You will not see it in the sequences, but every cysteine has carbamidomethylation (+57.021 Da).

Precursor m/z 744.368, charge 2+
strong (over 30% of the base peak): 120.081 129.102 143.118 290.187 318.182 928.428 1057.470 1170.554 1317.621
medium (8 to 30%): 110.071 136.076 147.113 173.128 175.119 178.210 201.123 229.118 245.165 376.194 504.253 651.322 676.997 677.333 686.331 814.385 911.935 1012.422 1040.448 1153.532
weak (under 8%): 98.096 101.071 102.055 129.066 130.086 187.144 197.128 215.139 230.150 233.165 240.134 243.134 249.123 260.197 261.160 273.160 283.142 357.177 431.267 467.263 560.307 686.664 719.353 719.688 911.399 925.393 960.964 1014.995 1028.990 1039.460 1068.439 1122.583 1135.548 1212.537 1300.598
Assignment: none found
Measured neutral mass: 1486.721 Da

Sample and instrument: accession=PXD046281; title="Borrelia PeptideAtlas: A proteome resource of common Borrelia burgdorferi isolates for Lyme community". The sample is from Borreliella burgdorferi. Conditions of this sample: run type: fraction series; strain: B31-5A4; extract: total proteome, high pH reversed-phase fractionation; fraction: fraction 8.